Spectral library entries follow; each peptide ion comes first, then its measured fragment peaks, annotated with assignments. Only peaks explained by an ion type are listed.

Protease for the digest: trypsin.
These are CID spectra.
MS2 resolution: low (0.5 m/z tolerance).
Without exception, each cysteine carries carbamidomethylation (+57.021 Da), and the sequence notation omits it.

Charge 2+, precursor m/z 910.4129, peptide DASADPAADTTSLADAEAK
x = 460.06; y = 9; id = b5
x = 533.20; y = 14; id = y5
x = 604.27; y = 17; id = y6
x = 628.14; y = 10; id = b7
x = 680.96; y = 42; id = y14^2+
x = 699.36; y = 22; id = b8 or y7-H2O
x = 717.24; y = 13; id = y7
x = 804.30; y = 16; id = y8
x = 814.32; y = 25; id = b9
x = 817.62; y = 16; id = y17^2+
x = 901.40; y = 13; id = p-H2O^2+
x = 1006.47; y = 18; id = y10
x = 1016.43; y = 15; id = b11
x = 1103.40; y = 8; id = b12
x = 1121.58; y = 32; id = y11
x = 1122.55; y = 11; id = y11 isotope
x = 1192.49; y = 20; id = y12
x = 1198.53; y = 11; id = b13-H2O
x = 1216.49; y = 9; id = b13
x = 1287.49; y = 8; id = b14
x = 1360.66; y = 100; id = y14
x = 1361.67; y = 35; id = y14 isotope
x = 1475.67; y = 15; id = y15
ID confidence: confident, 99%

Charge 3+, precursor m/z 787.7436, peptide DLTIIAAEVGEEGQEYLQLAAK
x = 556.39; y = 36; id = b5
x = 627.26; y = 29; id = b6
x = 698.49; y = 30; id = b7
x = 718.51; y = 79; id = y13^2+
x = 778.80; y = 30; id = b15^2+
x = 827.35; y = 36; id = b8
x = 832.48; y = 45; id = y15^2+
x = 903.57; y = 100; id = y17^2+
x = 916.38; y = 34; id = b17^2+
x = 935.58; y = 37; id = y8
x = 960.19; y = 92; id = y18^2+
x = 980.67; y = 32; id = b18^2+
x = 983.64; y = 43; id = b10
x = 1016.64; y = 53; id = y19^2+
x = 1036.97; y = 35; id = b19^2+
x = 1067.30; y = 93; id = y20^2+
ID confidence: confident, 99%

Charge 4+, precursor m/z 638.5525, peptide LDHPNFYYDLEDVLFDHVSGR
x = 444.23; y = 21; id = b7^2+
x = 515.41; y = 30; id = y9^2+
x = 525.90; y = 52; id = b8^2+
x = 555.64; y = 41; id = y14^3+ or y5
x = 572.89; y = 100; id = y10^2+
x = 583.38; y = 32; id = b9^2+
x = 610.12; y = 17; id = y15^3+
x = 693.97; y = 47; id = y12^2+
x = 704.56; y = 32; id = b11^2+
x = 724.24; y = 11; id = b6
x = 751.53; y = 94; id = y13^2+
x = 762.00; y = 16; id = b12^2+
x = 833.12; y = 100; id = y14^2+
x = 867.82; y = 15; id = b14^2+
x = 887.34; y = 20; id = b7
x = 888.39; y = 10; id = b7 isotope
x = 930.47; y = 9; id = y8
ID confidence: confident, 99%